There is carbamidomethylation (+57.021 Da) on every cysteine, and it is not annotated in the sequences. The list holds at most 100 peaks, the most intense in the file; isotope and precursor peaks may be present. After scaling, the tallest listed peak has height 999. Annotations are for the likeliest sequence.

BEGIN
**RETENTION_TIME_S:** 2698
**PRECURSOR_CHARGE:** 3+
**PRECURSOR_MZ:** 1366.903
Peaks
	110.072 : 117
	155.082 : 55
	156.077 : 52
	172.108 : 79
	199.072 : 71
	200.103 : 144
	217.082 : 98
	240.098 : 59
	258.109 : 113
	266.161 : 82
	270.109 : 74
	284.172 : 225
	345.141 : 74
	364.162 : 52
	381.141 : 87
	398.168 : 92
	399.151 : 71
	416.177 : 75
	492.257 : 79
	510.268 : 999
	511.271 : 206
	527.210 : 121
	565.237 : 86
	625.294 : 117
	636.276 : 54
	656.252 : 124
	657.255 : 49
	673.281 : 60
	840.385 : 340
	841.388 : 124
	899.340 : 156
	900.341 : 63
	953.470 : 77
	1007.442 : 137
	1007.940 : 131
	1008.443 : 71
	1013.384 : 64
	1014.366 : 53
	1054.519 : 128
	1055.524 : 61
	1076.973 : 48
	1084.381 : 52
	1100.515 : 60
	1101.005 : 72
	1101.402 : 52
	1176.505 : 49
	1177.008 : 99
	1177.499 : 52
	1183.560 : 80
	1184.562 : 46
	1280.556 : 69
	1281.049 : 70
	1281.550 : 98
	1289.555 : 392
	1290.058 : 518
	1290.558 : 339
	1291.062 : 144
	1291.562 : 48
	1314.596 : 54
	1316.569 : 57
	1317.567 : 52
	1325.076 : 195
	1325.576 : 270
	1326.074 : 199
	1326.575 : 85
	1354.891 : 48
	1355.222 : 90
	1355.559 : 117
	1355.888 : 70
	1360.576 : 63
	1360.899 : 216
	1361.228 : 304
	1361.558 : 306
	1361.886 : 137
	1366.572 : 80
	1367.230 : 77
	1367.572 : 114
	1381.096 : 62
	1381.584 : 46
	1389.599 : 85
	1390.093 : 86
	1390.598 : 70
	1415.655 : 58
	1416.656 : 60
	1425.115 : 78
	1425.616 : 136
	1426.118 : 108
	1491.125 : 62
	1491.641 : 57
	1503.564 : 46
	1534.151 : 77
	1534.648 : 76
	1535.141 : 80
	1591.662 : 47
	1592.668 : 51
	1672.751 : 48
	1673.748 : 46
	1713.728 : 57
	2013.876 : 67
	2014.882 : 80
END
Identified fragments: y2 at 284.172 | y4 at 510.268 | y5 at 625.294 | y7 at 840.385 | y8 at 953.470 | y9 at 1054.519 | y10 at 1183.560 | y11 at 1314.596 | y12 at 1415.655 | y14 at 1672.751 | y17 at 2013.876 | y17(2+) at 1007.442 | y20(2+) at 1176.505 | y22(2+) at 1289.555 | y23(2+) at 1325.076 | y24(2+) at 1389.599 | y25(2+) at 1425.115 | y27(2+) at 1534.151 | y28(2+) at 1591.662 | b2 at 200.103 | b4 at 416.177 | b6 at 673.281 | y2-18 at 266.161 | y4-18 at 492.257 | y22-18(2+) at 1280.556 | b3-17 at 270.109 | b4-18 at 398.168 | b4-17 at 399.151 | b5-17 at 527.210 | b6-17 at 656.252 | b8-17 at 899.340 | b9-18 at 1013.384 | b9-17 at 1014.366 | b10-17 at 1101.402 | b14-17 at 1503.564 | a2 at 172.108 | prec-17(3+) at 1360.899 | prec(3+) at 1366.572 | int SE-18 at 199.072 | int SE at 217.082 | int EQ-18 at 240.098 | int EQ at 258.109 | int SEQ at 345.141 | int HPE at 364.162 | int PESNH at 565.237 | imm H at 110.072 | y4 iso1 at 511.271 | b6-17 iso1 at 657.255 | y7 iso1 at 841.388 | b8-17 iso1 at 900.341 | y17(2+) iso1 at 1007.940 | y17(2+) iso2 at 1008.443 | y9 iso1 at 1055.524 | y20(2+) iso1 at 1177.008 | y10 iso1 at 1184.562 | y22-18(2+) iso1 at 1281.049 | y22-18(2+) iso2 at 1281.550 | y22(2+) iso1 at 1290.058 | y22(2+) iso2 at 1290.558 | y22(2+) iso3 at 1291.062 | y23(2+) iso1 at 1325.576 | y23(2+) iso2 at 1326.074 | y23(2+) iso3 at 1326.575 | prec-17(3+) iso1 at 1361.228 | prec-17(3+) iso2 at 1361.558 | prec-17(3+) iso3 at 1361.886 | y24(2+) iso1 at 1390.093 | y24(2+) iso2 at 1390.598 | y12 iso1 at 1416.656 | y25(2+) iso1 at 1425.616 | y25(2+) iso2 at 1426.118 | y27(2+) iso1 at 1534.648 | y27(2+) iso2 at 1535.141 | y14 iso1 at 1673.748 | y17 iso1 at 2014.882
Hits:
1) QASEQENEDSMAEAPESNHPEDQETMETISQDPEHK selected as M+1	90%
Molecular formula: C163H249N47O73S2 | Explained intensity: 86% | Backbone bonds with an ion: 21 of 35 | Source protein: tRNA (adenine(58)-N(1))-methyltransferase non-catalytic subunit TRM6 (TRMT6, Q9UJA5)

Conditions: Sample source (organism): Homo sapiens. Sample conditions: material: bladder tissue; method: LC-MS/MS, Q Exactive HF. Cleaved with trypsin. Tandem mass spectra were obtained by HCD.